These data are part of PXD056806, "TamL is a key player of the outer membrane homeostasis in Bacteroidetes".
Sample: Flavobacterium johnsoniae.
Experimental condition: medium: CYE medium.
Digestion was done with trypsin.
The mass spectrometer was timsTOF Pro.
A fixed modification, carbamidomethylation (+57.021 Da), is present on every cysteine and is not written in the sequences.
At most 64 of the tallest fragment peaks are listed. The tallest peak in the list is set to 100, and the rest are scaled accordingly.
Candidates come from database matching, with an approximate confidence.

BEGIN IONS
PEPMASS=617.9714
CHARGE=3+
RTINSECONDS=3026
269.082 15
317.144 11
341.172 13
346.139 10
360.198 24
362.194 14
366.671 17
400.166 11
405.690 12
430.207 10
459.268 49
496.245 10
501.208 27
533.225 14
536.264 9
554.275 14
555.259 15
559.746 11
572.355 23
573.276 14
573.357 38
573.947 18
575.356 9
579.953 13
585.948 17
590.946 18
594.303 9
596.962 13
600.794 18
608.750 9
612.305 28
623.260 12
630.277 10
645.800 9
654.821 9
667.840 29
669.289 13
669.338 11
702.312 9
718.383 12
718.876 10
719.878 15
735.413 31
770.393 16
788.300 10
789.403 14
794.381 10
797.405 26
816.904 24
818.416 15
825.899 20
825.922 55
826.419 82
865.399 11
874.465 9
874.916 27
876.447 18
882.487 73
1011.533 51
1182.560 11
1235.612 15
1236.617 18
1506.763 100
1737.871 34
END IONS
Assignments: [(360.20, "y3"), (459.27, "y4"), (572.36, "y5"), (735.41, "y6"), (882.49, "y7"), (1011.53, "y8"), (1235.61, "y10"), (667.84, "y11(2+)"), (718.38, "y12(2+)"), (1506.76, "y13"), (797.41, "y14(2+)"), (825.92, "y15(2+)"), (1737.87, "y16"), (346.14, "b4"), (816.90, "y15-H2O(2+)"), (612.31, "prec-NH3(3+)"), (317.14, "GSAT internal"), (501.21, "SHEF internal"), (826.42, "y15(2+) isotope"), (1236.62, "y10 isotope")]
Ranked matches:
  NSGSATVSHEFYLVNAR, 99%
Modifications: none
Calculated monoisotopic mass: 1850.8911 Da
Bond coverage: 13 of 16
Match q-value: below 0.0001
Neutral mass: 1850.892 Da